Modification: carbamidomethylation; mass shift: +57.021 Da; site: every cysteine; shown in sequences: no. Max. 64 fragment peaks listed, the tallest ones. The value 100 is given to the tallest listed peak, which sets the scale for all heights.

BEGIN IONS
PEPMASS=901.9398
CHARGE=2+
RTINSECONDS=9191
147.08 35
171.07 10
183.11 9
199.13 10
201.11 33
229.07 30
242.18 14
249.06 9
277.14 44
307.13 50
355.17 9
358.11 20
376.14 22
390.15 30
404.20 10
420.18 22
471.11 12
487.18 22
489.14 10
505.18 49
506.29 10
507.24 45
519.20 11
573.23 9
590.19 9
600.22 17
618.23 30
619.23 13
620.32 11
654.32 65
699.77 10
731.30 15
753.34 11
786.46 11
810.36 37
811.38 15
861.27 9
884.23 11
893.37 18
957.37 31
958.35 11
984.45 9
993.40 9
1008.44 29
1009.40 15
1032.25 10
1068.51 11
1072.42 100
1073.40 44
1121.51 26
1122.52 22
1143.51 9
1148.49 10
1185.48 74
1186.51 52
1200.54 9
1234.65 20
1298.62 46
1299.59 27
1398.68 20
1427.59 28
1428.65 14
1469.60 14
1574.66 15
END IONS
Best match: EVFELLDM[Oxidation]GVFSLCK
Confidence: 0.99
Competing matches: none in contention
Modifications: oxidation on M8; Formula: C81H127N17O25S2; Theoretical neutral mass: 1801.8630 Da; Precursor mass error: +1.1 ppm; Intensity explained: 71%; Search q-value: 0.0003; Protein: Protein CMSS1 (Cmss1, Q9CZT6); Protein's organism: Mus musculus; Order not shown by the fragments: E1-V2
Fragment annotation: 147.08 y1 +K, 307.13 y2 +C, 420.18 y3 +L, 507.24 y4 +S, 654.32 y5 +F, 753.34 y6 +V, 810.36 y7 +G, 957.37 y8 +M[Oxidation], 1072.42 y9 +D, 1185.48 y10 +L, 1298.62 y11 +L, 1427.59 y12 +E, 1574.66 y13 +F, 229.07 b2 +EV, 376.14 b3 +F, 505.18 b4 +E, 618.23 b5 +L, 731.30 b6 +L, 993.40 b8 +DM[Oxidation], 489.14 y4-H2O, 358.11 b3-H2O, 487.18 b4-H2O, 600.22 b5-H2O, 201.11 a2, 590.19 a5, 1121.51 a10, 506.29 b4 13C, 619.23 b5 13C, 811.38 y7 13C, 958.35 y8 13C, 1073.40 y9 13C, 1186.51 y10 13C, 1299.59 y11 13C, 1428.65 y12 13C

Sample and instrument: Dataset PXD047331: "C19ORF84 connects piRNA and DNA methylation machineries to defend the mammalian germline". The sample derives from Mus musculus. Digestion was done with trypsin. Measured on Orbitrap Fusion Lumos (HCD). Expect fragment mass errors of up to 0.5 m/z.